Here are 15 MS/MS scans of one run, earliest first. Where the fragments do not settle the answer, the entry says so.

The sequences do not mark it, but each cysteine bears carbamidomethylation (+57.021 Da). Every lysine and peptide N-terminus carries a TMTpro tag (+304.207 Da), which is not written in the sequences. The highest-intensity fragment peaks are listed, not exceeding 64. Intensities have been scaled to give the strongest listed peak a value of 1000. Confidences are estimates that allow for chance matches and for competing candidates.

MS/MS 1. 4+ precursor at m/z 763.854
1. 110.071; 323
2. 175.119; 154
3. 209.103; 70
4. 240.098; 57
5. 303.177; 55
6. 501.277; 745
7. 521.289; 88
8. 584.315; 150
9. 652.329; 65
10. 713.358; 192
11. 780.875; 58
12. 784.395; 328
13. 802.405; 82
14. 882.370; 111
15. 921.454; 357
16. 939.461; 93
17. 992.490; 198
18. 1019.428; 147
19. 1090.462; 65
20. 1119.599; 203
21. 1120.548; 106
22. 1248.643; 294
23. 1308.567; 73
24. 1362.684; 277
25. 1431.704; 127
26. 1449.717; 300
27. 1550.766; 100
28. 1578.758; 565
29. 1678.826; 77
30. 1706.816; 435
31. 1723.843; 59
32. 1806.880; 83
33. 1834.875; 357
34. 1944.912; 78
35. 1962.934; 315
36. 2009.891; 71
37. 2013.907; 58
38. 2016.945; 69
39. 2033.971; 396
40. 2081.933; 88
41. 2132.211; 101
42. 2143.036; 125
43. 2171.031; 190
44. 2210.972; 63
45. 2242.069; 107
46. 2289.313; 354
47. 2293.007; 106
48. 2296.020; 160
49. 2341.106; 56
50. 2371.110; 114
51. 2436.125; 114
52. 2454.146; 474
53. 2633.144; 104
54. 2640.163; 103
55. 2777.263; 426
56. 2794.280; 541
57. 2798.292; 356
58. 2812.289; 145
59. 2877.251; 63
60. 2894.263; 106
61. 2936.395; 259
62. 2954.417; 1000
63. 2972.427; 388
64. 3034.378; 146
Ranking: none found
Precursor neutral mass: 3051.387 Da

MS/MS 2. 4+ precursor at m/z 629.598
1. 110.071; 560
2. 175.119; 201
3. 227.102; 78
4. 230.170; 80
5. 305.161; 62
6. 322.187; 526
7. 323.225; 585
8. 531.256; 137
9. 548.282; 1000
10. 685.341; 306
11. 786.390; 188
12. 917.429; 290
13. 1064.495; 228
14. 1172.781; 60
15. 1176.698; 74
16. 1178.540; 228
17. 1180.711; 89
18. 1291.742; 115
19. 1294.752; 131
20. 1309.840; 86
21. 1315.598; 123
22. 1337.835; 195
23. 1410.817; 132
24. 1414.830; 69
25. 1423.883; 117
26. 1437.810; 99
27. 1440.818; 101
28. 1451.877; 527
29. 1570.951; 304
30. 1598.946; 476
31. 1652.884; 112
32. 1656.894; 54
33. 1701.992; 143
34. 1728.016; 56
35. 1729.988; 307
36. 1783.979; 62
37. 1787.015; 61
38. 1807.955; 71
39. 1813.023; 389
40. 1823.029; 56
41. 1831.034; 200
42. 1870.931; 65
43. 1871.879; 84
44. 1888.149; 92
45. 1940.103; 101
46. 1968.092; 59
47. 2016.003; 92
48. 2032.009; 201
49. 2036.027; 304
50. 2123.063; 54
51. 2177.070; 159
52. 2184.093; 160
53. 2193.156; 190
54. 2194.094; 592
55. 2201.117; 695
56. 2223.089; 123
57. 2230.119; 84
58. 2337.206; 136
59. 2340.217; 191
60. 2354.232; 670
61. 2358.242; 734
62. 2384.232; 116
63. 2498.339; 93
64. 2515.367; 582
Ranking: unknown
Precursor neutral mass: 2514.363 Da

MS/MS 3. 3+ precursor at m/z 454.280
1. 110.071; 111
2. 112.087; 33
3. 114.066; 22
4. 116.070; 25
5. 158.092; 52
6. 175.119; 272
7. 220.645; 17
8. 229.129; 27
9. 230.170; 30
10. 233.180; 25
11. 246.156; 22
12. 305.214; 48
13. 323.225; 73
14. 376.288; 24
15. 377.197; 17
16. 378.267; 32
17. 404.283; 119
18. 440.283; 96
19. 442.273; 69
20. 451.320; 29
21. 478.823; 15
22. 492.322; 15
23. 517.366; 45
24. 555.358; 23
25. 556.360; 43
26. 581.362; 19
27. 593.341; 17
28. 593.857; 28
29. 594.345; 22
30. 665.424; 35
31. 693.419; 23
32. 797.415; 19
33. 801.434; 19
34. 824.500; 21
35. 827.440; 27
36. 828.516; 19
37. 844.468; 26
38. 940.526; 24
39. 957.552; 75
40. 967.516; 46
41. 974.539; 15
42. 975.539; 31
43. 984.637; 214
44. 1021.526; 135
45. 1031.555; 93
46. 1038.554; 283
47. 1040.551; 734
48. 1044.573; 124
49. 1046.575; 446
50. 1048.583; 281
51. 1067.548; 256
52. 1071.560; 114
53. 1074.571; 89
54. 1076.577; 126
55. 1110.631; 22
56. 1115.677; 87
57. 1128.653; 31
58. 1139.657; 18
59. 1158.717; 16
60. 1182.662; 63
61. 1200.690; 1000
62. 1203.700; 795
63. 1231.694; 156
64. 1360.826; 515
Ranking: no confident match
Precursor neutral mass: 1359.818 Da

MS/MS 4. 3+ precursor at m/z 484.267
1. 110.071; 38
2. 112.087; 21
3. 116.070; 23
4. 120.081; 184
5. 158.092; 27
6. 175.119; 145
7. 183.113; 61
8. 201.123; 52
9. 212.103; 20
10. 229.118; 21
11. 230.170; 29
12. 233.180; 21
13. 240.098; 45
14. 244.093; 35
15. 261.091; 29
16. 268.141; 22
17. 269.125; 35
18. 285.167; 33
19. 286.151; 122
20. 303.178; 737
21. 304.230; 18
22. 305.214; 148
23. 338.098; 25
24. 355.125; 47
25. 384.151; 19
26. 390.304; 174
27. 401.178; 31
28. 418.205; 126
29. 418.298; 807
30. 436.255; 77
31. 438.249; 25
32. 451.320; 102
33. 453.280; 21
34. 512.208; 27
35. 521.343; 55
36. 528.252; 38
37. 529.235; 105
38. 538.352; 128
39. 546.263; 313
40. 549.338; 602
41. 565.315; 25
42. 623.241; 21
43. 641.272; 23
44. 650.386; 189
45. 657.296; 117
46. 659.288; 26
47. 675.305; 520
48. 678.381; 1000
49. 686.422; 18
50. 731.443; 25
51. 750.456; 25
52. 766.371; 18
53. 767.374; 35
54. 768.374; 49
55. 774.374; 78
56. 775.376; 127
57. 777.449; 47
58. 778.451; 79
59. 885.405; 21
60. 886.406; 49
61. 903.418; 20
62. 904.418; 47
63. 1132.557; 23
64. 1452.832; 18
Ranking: no confident match
Precursor neutral mass: 1449.779 Da
Seems to contain ions of: LMEVEQDQR (3+), giving y1 (175.12); y2 (303.18); y3 (418.21); y4 (546.26); b2 (549.34); y5 (675.31); b3 (678.38); y6 (774.37); b4 (777.45); y7 (903.42)

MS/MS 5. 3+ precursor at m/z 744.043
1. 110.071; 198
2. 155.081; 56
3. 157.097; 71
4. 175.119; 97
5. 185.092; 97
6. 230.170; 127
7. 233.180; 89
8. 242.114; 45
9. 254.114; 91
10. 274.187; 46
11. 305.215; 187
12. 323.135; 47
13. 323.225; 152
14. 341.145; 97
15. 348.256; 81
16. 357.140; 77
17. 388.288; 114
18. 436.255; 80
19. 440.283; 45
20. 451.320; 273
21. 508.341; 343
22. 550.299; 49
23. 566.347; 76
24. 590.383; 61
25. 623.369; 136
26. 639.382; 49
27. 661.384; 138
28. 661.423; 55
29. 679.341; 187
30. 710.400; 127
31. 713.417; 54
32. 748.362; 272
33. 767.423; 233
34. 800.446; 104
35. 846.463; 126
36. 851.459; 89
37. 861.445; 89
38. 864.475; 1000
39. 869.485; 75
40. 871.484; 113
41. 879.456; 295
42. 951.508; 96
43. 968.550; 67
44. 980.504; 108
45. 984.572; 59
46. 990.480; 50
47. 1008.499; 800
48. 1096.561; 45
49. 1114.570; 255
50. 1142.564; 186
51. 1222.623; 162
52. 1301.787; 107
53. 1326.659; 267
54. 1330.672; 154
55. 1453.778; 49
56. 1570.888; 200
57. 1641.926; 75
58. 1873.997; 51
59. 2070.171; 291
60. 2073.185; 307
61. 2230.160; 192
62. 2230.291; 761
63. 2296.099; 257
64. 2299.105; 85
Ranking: none found
Precursor neutral mass: 2229.107 Da

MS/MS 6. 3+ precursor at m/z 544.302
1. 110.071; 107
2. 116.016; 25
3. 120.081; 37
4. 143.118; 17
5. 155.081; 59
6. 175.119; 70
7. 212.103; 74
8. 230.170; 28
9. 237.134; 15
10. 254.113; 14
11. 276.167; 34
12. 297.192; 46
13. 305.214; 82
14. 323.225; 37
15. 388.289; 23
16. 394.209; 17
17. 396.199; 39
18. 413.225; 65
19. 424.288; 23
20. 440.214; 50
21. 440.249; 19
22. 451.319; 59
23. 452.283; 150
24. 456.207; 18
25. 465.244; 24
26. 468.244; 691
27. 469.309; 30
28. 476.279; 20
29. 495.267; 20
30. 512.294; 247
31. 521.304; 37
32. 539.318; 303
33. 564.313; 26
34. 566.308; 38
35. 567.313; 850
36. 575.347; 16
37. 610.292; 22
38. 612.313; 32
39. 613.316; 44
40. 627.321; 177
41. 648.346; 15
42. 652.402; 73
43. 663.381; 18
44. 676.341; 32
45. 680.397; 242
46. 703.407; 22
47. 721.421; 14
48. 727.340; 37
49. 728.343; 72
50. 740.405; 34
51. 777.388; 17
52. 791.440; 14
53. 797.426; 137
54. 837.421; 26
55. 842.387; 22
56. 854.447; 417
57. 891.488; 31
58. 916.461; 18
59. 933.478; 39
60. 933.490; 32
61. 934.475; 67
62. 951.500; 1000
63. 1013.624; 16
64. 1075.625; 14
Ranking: unknown
Precursor neutral mass: 1629.884 Da

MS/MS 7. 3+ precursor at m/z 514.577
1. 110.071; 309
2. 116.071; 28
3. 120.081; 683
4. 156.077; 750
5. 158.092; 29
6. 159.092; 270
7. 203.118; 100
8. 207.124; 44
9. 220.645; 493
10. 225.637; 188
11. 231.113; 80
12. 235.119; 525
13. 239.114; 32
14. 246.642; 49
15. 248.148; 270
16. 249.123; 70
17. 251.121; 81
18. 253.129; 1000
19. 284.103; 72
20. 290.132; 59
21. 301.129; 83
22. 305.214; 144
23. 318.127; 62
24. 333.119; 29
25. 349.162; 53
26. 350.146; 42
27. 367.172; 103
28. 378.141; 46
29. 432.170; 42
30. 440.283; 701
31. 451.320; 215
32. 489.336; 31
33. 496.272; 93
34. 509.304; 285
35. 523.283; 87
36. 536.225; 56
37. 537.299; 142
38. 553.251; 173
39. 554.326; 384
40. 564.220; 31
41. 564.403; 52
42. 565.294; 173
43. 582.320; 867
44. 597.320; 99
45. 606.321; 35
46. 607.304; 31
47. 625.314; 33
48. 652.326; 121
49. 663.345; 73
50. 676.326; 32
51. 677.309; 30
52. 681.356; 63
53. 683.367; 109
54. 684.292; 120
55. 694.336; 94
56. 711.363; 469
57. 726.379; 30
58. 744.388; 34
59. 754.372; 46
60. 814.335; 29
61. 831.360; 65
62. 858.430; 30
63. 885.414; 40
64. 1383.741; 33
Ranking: unassigned
Precursor neutral mass: 1540.709 Da

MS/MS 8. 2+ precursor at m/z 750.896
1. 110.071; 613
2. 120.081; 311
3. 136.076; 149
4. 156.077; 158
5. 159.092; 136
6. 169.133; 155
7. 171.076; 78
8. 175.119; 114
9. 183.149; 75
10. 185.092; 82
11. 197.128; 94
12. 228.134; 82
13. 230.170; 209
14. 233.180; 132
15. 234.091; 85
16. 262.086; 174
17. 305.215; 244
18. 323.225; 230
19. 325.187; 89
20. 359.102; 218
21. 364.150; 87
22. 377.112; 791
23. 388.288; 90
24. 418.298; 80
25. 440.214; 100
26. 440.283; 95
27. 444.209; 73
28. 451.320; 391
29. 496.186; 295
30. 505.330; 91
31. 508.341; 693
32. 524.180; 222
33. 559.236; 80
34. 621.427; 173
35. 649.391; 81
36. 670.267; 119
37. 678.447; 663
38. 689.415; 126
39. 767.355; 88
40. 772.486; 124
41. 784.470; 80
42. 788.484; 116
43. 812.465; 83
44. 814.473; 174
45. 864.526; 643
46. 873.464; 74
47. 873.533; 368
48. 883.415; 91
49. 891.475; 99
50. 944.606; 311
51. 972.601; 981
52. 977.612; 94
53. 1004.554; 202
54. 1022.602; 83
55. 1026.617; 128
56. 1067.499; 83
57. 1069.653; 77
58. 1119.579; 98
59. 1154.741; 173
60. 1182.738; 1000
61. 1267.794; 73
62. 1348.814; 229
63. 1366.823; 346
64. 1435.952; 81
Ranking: unassigned
Precursor neutral mass: 1499.777 Da

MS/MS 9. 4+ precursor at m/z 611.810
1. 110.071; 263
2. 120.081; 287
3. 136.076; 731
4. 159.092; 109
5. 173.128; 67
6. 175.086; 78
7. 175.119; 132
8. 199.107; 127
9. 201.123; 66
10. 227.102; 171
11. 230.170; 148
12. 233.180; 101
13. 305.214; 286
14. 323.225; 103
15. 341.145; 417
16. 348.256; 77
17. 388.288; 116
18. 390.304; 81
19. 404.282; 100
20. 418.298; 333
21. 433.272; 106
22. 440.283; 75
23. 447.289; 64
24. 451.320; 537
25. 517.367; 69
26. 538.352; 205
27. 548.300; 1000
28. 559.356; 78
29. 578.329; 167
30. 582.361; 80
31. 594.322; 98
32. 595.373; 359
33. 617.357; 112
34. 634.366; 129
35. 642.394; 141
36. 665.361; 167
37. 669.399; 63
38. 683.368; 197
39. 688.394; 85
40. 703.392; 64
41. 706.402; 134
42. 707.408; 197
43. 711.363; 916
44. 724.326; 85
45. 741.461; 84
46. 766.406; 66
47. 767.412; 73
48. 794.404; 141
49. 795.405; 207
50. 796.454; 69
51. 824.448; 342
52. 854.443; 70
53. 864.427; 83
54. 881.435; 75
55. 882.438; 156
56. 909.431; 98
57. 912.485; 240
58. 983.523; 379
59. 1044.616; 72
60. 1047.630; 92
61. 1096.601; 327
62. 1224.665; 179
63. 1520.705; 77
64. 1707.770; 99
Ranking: no reliable match
Precursor neutral mass: 2443.211 Da

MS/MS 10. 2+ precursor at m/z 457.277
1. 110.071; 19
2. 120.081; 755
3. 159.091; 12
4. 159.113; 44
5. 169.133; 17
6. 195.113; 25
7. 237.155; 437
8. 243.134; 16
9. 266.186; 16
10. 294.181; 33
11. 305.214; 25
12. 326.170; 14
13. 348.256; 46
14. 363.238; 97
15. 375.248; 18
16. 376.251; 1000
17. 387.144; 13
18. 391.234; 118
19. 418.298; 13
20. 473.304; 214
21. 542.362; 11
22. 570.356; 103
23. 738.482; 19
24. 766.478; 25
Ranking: none found
Precursor neutral mass: 912.539 Da

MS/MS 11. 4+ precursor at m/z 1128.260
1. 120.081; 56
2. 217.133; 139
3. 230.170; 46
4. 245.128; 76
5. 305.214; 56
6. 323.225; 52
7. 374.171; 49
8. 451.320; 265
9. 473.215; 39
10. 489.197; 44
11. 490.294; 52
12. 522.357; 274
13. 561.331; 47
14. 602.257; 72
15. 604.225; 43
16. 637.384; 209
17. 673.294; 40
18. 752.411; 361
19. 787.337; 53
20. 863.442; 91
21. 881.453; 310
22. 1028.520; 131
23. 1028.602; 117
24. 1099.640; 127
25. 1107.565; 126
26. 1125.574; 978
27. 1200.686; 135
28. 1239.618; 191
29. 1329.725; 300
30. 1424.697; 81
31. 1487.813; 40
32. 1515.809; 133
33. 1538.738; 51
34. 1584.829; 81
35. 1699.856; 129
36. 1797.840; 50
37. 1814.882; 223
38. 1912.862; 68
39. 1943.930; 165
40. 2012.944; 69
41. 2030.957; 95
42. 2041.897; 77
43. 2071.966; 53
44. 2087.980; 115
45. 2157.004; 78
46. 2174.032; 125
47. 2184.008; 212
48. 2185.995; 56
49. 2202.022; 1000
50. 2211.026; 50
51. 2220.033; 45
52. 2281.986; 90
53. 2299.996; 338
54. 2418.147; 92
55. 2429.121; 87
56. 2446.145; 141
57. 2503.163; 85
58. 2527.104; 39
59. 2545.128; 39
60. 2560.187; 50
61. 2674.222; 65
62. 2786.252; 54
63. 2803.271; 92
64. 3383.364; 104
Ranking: no confident match
Precursor neutral mass: 4509.011 Da

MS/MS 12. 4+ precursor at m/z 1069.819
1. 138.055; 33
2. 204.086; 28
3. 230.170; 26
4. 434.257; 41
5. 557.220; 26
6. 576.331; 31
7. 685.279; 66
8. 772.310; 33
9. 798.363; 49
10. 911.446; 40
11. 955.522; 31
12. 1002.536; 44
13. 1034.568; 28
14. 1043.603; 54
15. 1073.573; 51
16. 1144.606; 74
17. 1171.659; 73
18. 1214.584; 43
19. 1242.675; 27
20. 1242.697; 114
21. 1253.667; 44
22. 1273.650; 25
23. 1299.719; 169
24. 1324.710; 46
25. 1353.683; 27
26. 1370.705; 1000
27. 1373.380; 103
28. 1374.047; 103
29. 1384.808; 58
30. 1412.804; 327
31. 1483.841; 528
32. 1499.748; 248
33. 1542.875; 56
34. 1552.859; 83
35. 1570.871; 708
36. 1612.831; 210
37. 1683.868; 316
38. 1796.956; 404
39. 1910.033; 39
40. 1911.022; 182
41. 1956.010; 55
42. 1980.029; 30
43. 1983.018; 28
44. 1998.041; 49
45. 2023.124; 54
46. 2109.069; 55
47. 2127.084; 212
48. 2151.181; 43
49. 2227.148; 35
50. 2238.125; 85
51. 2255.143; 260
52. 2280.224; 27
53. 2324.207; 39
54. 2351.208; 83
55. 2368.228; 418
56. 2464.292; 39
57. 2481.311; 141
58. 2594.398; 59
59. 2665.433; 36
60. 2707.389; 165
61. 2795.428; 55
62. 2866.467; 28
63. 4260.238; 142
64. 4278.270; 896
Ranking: not identified
Precursor neutral mass: 4275.247 Da

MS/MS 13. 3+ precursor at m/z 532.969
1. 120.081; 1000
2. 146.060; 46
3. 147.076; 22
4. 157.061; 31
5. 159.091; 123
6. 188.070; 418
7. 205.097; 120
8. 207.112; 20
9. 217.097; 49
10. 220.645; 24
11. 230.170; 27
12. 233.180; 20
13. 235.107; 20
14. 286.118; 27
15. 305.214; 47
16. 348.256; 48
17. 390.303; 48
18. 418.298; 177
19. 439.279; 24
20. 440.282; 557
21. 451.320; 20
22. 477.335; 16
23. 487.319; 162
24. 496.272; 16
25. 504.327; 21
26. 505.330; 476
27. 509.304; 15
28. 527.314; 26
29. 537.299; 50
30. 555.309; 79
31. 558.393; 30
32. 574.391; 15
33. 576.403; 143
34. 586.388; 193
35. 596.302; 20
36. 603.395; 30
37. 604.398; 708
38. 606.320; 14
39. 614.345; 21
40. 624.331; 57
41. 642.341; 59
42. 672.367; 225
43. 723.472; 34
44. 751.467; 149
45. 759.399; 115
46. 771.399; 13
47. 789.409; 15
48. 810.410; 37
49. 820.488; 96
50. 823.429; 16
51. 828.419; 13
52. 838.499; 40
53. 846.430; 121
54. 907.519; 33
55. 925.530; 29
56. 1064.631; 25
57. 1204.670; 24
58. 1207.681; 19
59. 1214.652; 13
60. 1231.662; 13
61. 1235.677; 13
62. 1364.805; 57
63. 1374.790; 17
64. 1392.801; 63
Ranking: no reliable match
Precursor neutral mass: 1595.885 Da

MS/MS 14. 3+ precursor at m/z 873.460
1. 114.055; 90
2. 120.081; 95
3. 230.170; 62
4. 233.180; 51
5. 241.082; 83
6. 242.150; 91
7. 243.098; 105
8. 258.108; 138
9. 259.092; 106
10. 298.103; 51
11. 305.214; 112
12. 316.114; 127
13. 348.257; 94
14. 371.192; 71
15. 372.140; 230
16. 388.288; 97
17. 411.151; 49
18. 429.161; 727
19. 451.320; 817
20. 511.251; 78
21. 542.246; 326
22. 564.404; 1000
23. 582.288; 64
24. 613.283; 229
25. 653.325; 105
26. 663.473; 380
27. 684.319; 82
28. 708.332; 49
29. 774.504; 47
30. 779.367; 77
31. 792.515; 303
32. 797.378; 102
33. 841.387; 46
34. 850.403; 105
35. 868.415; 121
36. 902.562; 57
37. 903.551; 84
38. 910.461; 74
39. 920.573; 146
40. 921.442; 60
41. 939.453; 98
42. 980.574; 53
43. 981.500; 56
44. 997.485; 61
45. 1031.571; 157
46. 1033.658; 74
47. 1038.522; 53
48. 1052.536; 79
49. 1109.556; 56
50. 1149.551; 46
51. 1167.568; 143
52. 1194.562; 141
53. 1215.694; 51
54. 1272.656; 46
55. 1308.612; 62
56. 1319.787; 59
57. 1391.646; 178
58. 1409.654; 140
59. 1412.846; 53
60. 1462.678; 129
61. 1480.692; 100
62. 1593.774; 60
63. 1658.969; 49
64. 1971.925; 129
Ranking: no confident match
Precursor neutral mass: 2617.358 Da

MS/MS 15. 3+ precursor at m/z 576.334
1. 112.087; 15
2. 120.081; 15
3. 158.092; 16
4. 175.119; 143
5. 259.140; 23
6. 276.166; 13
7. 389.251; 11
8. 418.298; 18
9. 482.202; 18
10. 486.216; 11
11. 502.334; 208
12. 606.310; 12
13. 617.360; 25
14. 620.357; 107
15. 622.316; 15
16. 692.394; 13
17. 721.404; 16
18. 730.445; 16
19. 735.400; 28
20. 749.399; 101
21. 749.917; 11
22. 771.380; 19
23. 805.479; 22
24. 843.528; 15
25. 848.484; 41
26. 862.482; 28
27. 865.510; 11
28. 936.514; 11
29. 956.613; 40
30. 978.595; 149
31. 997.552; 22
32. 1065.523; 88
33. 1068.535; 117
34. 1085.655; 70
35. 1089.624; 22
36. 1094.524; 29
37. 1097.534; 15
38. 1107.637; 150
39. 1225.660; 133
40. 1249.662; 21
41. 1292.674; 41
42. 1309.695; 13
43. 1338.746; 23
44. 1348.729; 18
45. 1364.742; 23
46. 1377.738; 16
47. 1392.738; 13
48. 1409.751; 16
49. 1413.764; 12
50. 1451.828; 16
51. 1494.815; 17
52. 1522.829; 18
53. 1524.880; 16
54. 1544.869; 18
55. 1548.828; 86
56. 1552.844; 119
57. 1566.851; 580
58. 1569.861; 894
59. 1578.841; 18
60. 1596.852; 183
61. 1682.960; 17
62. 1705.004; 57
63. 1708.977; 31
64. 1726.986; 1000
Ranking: no peptide assigned
Precursor neutral mass: 1725.980 Da

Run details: The biological material was derived from Rattus norvegicus. The sample: material: hippocampus; time: aged (70 weeks old at start); tmt mix: ethanol gavage and water gavage rats; fraction: 17. Proteins were cut into peptides with trypsin. Source instrument: Q Exactive HF.